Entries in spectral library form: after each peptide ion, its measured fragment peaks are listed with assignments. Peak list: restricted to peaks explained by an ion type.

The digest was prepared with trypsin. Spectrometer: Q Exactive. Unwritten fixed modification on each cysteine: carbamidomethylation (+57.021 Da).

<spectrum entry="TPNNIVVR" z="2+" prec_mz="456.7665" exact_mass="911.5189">
<masses>158.093 171.113 175.119 181.098 184.108 199.108 200.140 212.103 228.135 229.094 257.159 274.188 295.140 296.124 313.152 326.146 342.179 356.228 373.256 397.730 406.244 410.168 427.194 439.232 448.258 486.341 540.276 583.357 600.384 697.401 714.427 811.479</masses>
<heights>62 296 369 37 68 187 62 288 19 98 68 233 59 21 22 157 106 39 601 70 400 37 65 82 52 306 37 58 601 135 999 239</heights>
<assignment>"y1-NH3" "a2" "y1" "b2-H2O" "internal PN-CO" "b2" "internal NI-CO" "internal PN" "internal NI" "internal NN" "y2-NH3" "y2" "b3-H2O" "b3-NH3" "b3" "internal PNN" "internal NNI" "y3-NH3" "y3" "y7-NH3^2" "y7^2" "b4-NH3" "b4" "internal PNNI" "precursor-NH3^2" "y4" "b5" "y5-NH3" "y5" "y6-NH3" "y6" "y7"</assignment>
</spectrum>
How sure: almost certain